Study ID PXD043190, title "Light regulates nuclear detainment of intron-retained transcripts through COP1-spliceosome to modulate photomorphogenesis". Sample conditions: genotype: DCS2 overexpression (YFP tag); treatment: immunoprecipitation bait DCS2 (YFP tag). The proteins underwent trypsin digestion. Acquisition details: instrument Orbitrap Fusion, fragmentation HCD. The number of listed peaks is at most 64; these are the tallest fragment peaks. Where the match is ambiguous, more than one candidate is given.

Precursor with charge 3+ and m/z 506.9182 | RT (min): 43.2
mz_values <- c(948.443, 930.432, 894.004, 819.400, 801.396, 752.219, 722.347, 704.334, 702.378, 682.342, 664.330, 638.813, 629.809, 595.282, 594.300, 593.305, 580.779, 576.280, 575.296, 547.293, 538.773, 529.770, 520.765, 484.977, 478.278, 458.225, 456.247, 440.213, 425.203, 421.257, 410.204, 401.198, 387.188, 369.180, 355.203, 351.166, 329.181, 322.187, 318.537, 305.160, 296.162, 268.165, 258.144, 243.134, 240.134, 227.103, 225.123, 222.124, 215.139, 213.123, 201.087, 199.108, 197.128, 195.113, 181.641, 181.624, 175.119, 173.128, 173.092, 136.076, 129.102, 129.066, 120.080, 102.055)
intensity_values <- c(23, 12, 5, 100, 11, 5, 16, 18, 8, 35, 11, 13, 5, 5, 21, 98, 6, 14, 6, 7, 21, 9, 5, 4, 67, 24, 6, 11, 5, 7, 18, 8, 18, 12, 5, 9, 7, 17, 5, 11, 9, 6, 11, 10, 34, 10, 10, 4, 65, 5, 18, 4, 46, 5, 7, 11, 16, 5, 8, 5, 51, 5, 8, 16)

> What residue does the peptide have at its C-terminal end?
Residue: arginine (R).

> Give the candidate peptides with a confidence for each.
ELAEKEPEN(deam)GVFR 0.99

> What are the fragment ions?
102.06,a_1
120.08,Imm-F
173.09,internal AE-CO
175.12,y_1
199.11,internal EP-CO
201.09,internal AE
215.14,a_2
225.12,b_2-H2O
227.10,internal EP
240.13,internal EK-H2O
243.13,b_2
258.14,internal EK
296.16,b_3-H2O
305.16,y_2-NH3
322.19,y_2
329.18,internal AEK
369.18,internal EKE-H2O
387.19,internal EKE
401.20,y_7-H2O^2
410.20,y_7^2
421.26,y_3
425.20,b_4-H2O
458.23,internal AEKE
478.28,y_4
529.77,y_9-H2O^2
538.77,y_9^2
576.28,y_5-NH3
593.31,y_5
629.81,y_11-H2O^2
638.81,y_11^2
682.34,b_6-H2O
704.33,y_6-H2O
722.35,y_6
801.40,y_7-H2O
819.40,y_7
930.43,y_8-H2O
948.44,y_8

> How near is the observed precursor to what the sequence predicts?
Compared with the calculated m/z (506.9193), the error amounts to -2.2 ppm.

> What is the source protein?
Putative DUF21 domain-containing protein At3g13070, chloroplastic (CBSDUFCH1, Q9LK65), residues 192 to 204; the same sequence is also encoded elsewhere (other genes: 5).